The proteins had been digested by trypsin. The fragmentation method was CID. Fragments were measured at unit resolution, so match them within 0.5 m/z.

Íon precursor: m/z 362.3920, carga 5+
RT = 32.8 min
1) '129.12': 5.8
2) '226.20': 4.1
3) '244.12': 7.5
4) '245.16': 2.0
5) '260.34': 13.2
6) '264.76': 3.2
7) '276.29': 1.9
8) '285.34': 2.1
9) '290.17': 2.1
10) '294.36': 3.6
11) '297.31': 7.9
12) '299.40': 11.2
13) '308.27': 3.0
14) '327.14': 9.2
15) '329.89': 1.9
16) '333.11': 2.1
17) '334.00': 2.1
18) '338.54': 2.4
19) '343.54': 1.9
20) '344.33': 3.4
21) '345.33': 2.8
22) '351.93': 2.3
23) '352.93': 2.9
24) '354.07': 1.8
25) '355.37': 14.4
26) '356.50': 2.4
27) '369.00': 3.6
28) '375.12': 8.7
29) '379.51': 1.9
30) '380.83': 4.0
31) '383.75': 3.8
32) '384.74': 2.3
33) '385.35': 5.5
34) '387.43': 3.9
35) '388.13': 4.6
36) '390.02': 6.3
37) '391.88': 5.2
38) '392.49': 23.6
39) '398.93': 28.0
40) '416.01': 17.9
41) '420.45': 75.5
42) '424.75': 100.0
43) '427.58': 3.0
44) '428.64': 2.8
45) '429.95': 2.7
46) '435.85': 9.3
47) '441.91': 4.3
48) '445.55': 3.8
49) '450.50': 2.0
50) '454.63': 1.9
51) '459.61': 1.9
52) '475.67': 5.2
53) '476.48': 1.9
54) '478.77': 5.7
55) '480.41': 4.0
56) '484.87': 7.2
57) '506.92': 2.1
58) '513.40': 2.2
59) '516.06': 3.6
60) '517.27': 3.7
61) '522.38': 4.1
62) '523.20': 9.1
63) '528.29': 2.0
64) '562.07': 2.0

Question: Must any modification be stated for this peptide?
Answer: None.

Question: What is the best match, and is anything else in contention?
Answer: IKDEEASKELHFHPK - 99%

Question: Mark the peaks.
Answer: 244.12 is y2 | 375.12 is y9 3+ | 398.93 is y10 3+ | 523.20 is y13 3+

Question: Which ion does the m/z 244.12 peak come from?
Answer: Peak m/z 244.12 -> y2: the last 2 residues (PK), charge 1+.

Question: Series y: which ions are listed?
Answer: y2, y9, y10 and y13.